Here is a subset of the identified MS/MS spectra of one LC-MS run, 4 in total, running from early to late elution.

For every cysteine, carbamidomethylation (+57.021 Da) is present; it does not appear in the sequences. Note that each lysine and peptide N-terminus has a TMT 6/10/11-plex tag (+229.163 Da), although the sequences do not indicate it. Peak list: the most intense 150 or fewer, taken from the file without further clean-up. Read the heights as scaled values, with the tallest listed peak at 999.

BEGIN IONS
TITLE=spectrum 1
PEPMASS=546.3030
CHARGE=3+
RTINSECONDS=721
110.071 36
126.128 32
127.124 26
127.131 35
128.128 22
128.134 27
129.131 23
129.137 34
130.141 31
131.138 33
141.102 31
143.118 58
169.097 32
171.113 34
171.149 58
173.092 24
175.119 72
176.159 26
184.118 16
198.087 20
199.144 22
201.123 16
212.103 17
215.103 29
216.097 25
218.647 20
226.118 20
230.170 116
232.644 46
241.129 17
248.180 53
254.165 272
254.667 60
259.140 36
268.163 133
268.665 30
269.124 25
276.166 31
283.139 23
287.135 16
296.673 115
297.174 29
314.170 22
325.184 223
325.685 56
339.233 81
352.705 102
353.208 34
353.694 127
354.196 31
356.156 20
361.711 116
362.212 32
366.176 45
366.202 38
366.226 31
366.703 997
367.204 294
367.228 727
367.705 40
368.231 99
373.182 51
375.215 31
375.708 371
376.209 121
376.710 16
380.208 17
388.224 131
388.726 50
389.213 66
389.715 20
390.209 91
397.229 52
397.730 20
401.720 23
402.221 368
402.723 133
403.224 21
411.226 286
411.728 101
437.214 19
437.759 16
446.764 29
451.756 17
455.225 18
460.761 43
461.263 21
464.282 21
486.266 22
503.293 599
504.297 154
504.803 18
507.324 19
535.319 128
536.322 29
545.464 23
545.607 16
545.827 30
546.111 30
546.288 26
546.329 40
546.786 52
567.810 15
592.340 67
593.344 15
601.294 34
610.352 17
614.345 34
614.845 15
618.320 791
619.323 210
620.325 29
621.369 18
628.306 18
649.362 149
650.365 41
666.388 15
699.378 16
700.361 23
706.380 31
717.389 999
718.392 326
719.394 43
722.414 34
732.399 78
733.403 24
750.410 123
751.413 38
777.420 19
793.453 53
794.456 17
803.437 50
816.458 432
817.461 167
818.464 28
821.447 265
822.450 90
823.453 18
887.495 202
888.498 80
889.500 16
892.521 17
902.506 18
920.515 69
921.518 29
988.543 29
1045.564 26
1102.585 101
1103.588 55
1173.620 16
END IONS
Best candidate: HPAGGTAVVDLNTR, confident
Peak identities: {"175.119": "y1", "276.166": "y2", "390.209": "y3", "503.293": "y4", "618.320": "y5", "717.389": "y6", "816.458": "y7", "887.495": "y8", "988.543": "y9", "1045.564": "y10", "1102.585": "y11", "1173.620": "y12", "367.228": "b1", "184.118": "b1++", "464.282": "b2", "232.644": "b2++", "535.319": "b3", "268.163": "b3++", "592.340": "b4", "296.673": "b4++", "649.362": "b5", "325.184": "b5++", "750.410": "b6", "375.708": "b6++", "821.447": "b7", "411.226": "b7++", "920.515": "b8", "460.761": "b8++", "567.810": "b10++", "259.140": "y2-NH3", "373.182": "y3-NH3", "486.266": "y4-NH3", "601.294": "y5-NH3", "699.378": "y6-H2O", "700.361": "y6-NH3", "732.399": "b6-H2O", "366.703": "b6-H2O++", "803.437": "b7-H2O", "402.221": "b7-H2O++", "902.506": "b8-H2O", "451.756": "b8-H2O++", "339.233": "a1", "507.324": "a3", "621.369": "a5", "722.414": "a6", "793.453": "a7", "892.521": "a8", "141.102": "internal-PA-CO", "143.118": "internal-AV-CO", "169.097": "internal-PA", "171.113": "internal-AV", "171.149": "internal-VV-CO", "173.092": "internal-TA", "198.087": "internal-NT-H2O", "199.144": "internal-VV", "215.103": "internal-VD", "216.097": "internal-NT", "226.118": "internal-PAG", "283.139": "internal-PAGG", "287.135": "internal-AGGT", "314.170": "internal-VVD", "455.225": "internal-PAGGTA", "110.071": "immonium H", "230.170": "whole tag", "126.128": "reporter ion", "127.124": "reporter ion", "127.131": "reporter ion", "128.128": "reporter ion", "128.134": "reporter ion", "129.131": "reporter ion", "129.137": "reporter ion", "130.141": "reporter ion", "131.138": "reporter ion", "268.665": "b3++ isotope", "297.174": "b4++ isotope", "325.685": "b5++ isotope", "367.204": "b6-H2O++ isotope", "367.705": "b6-H2O++ 2nd isotope", "368.231": "b1 isotope", "376.209": "b6++ isotope", "376.710": "b6++ 2nd isotope", "402.723": "b7-H2O++ isotope", "403.224": "b7-H2O++ 2nd isotope", "411.728": "b7++ isotope", "461.263": "b8++ isotope", "504.297": "y4 isotope", "536.322": "b3 isotope", "593.344": "b4 isotope", "619.323": "y5 isotope", "620.325": "y5 2nd isotope", "650.365": "b5 isotope", "718.392": "y6 isotope", "719.394": "y6 2nd isotope", "733.403": "b6-H2O isotope", "751.413": "b6 isotope", "794.456": "a7 isotope", "817.461": "y7 isotope", "818.464": "y7 2nd isotope", "822.450": "b7 isotope", "823.453": "b7 2nd isotope", "888.498": "y8 isotope", "889.500": "y8 2nd isotope", "921.518": "b8 isotope", "1103.588": "y11 isotope"}

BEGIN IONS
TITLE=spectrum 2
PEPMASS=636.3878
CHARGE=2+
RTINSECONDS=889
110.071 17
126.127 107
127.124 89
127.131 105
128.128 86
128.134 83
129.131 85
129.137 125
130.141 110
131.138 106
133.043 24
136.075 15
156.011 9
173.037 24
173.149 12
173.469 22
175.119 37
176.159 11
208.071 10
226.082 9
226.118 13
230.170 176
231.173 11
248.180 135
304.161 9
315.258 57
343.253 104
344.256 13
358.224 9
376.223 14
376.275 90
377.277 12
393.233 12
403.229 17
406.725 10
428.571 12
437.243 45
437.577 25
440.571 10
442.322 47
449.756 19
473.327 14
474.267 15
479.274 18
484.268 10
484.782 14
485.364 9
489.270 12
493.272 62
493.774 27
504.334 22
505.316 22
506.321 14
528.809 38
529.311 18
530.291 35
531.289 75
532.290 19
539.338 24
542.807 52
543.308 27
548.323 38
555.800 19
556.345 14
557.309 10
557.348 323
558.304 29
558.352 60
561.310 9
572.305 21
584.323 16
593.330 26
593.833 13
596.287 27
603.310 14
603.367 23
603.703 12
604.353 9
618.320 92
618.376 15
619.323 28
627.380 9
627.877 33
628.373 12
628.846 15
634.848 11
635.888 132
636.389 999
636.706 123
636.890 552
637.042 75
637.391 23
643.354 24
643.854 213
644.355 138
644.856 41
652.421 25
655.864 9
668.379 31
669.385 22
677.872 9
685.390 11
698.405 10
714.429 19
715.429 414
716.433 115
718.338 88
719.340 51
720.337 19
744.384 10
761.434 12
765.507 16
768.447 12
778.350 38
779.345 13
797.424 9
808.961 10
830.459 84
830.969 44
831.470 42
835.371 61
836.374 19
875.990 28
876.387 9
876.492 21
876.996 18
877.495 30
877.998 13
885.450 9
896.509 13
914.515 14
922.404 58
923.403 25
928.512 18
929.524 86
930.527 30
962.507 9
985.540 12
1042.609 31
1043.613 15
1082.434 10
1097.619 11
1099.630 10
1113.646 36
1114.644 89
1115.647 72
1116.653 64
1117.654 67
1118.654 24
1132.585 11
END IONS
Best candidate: IVDPNQK, confident
Peak identities: {"376.275": "y1", "504.334": "y2", "618.376": "y3", "715.429": "y4", "830.459": "y5", "929.524": "y6", "343.253": "b1", "442.322": "b2", "557.348": "b3", "768.447": "b5", "896.509": "b6", "698.405": "y4-NH3", "406.725": "y5-H2O++", "539.338": "b3-H2O", "315.258": "a1", "627.380": "precursor-H2O++", "627.877": "precursor-NH3++", "636.389": "precursor++", "230.170": "whole tag", "126.127": "reporter ion", "127.124": "reporter ion", "127.131": "reporter ion", "128.128": "reporter ion", "128.134": "reporter ion", "129.131": "reporter ion", "129.137": "reporter ion", "130.141": "reporter ion", "131.138": "reporter ion", "231.173": "whole tag isotope", "344.256": "b1 isotope", "377.277": "y1 isotope", "558.352": "b3 isotope", "636.890": "precursor++ isotope", "637.391": "precursor++ 2nd isotope", "716.433": "y4 isotope", "930.527": "y6 isotope"}

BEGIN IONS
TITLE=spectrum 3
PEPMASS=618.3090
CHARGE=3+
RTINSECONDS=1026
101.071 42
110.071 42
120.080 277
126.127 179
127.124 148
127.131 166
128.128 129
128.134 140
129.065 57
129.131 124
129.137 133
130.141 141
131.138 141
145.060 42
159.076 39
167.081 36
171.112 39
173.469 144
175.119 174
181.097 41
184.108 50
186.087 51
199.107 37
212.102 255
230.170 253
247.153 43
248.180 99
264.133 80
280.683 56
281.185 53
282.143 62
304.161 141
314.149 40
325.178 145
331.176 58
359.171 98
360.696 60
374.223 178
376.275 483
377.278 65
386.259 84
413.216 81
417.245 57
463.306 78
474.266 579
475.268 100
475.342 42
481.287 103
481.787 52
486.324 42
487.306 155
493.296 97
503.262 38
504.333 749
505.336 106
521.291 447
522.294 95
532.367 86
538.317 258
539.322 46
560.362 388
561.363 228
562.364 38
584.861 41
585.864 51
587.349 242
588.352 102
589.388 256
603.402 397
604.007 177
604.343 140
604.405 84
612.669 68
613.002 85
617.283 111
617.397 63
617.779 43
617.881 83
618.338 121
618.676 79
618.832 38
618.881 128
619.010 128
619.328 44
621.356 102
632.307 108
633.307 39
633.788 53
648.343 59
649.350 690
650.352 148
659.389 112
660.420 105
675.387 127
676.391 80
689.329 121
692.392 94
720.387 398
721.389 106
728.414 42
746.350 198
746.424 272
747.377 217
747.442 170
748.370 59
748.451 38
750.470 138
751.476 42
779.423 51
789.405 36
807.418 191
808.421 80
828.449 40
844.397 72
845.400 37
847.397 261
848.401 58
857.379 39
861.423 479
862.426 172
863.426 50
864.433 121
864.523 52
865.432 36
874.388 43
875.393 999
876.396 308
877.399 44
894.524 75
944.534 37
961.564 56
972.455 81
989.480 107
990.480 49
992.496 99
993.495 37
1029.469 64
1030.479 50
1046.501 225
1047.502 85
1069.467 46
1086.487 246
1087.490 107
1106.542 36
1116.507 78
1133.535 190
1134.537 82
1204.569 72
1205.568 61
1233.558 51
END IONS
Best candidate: GSFQASGQNCIGIER, confident
Peak identities: {"175.119": "y1", "304.161": "y2", "417.245": "y3", "474.266": "y4", "587.349": "y5", "747.377": "y6", "861.423": "y7", "989.480": "y8", "1046.501": "y9", "1133.535": "y10", "1204.569": "y11", "374.223": "b2", "521.291": "b3", "649.350": "b4", "720.387": "b5", "807.418": "b6", "864.433": "b7", "992.496": "b8", "1106.542": "b9", "844.397": "y7-NH3", "972.455": "y8-NH3", "1029.469": "y9-NH3", "1116.507": "y10-NH3", "789.405": "b6-H2O", "493.296": "a3", "621.356": "a4", "692.392": "a5", "779.423": "a6", "101.071": "immonium Q", "120.080": "immonium F", "230.170": "whole tag", "126.127": "reporter ion", "127.124": "reporter ion", "127.131": "reporter ion", "128.128": "reporter ion", "128.134": "reporter ion", "129.131": "reporter ion", "129.137": "reporter ion", "130.141": "reporter ion", "131.138": "reporter ion", "475.268": "y4 isotope", "522.294": "b3 isotope", "588.352": "y5 isotope", "650.352": "b4 isotope", "721.389": "b5 isotope", "808.421": "b6 isotope", "845.400": "y7-NH3 isotope", "862.426": "y7 isotope", "863.426": "y7 2nd isotope", "865.432": "b7 isotope", "990.480": "y8 isotope", "993.495": "b8 isotope", "1030.479": "y9-NH3 isotope", "1047.502": "y9 isotope", "1134.537": "y10 isotope", "1205.568": "y11 isotope"}

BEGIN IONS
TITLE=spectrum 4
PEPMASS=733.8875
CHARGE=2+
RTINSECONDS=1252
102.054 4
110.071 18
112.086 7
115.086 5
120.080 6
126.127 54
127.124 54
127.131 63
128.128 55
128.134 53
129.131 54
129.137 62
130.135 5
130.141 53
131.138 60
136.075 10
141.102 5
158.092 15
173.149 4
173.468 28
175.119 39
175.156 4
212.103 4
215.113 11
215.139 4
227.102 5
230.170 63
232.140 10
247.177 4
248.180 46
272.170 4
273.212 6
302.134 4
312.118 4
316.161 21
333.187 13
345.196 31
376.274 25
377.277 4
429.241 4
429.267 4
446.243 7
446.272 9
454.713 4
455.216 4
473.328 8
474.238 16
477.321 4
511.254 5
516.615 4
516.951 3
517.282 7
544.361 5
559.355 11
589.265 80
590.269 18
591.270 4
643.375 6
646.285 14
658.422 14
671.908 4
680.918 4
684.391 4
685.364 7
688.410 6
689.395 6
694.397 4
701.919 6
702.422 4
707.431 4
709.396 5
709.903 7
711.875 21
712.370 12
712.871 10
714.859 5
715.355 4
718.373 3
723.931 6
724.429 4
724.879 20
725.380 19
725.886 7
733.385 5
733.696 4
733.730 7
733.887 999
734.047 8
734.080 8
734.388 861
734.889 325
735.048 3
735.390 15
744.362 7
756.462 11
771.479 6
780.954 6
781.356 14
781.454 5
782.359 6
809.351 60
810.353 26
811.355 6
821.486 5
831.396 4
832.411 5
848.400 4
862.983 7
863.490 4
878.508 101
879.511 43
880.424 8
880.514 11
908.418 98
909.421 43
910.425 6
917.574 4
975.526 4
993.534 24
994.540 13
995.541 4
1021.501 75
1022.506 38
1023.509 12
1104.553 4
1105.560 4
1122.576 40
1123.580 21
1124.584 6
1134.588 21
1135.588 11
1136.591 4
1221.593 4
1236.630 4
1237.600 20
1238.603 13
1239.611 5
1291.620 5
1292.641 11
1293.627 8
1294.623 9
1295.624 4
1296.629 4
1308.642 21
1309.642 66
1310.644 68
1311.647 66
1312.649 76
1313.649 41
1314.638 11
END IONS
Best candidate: DEDGYVIITGR, confident
Peak identities: {"175.119": "y1", "232.140": "y2", "333.187": "y3", "446.272": "y4", "559.355": "y5", "658.422": "y6", "821.486": "y7", "878.508": "y8", "993.534": "y9", "1122.576": "y10", "345.196": "b1", "474.238": "b2", "589.265": "b3", "646.285": "b4", "809.351": "b5", "908.418": "b6", "1021.501": "b7", "1134.588": "b8", "158.092": "y1-NH3", "215.113": "y2-NH3", "316.161": "y3-NH3", "429.241": "y4-NH3", "975.526": "y9-H2O", "1105.560": "y10-NH3", "446.243": "a2", "781.356": "a5", "880.424": "a6", "724.879": "precursor-H2O++", "733.887": "precursor++", "215.139": "internal-IT", "102.054": "immonium E", "112.086": "immonium R-NH3", "136.075": "immonium Y", "230.170": "whole tag", "126.127": "reporter ion", "127.124": "reporter ion", "127.131": "reporter ion", "128.128": "reporter ion", "128.134": "reporter ion", "129.131": "reporter ion", "129.137": "reporter ion", "130.135": "reporter ion", "130.141": "reporter ion", "131.138": "reporter ion", "590.269": "b3 isotope", "591.270": "b3 2nd isotope", "725.380": "precursor-H2O++ isotope", "725.886": "precursor-H2O++ 2nd isotope", "734.388": "precursor++ isotope", "734.889": "precursor++ 2nd isotope", "735.390": "precursor++ 3rd isotope", "782.359": "a5 isotope", "810.353": "b5 isotope", "811.355": "b5 2nd isotope", "879.511": "y8 isotope", "880.514": "y8 2nd isotope", "909.421": "b6 isotope", "910.425": "b6 2nd isotope", "994.540": "y9 isotope", "995.541": "y9 2nd isotope", "1022.506": "b7 isotope", "1023.509": "b7 2nd isotope", "1123.580": "y10 isotope", "1124.584": "y10 2nd isotope", "1135.588": "b8 isotope", "1136.591": "b8 2nd isotope"}

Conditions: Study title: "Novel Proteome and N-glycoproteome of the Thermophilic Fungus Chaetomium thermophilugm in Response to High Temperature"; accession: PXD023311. Sample from Thermochaetoides thermophila. Conditions of this sample: strain: CGMCC 3.17990; material: mycelium; medium: CCM medium; time: 3 days growth; temperature: 30, 50 and 55 °C mixed in one TMT set; fraction: 4. The digest was prepared with trypsin. Fragmentation was carried out by HCD, with Q Exactive Plus as the instrument.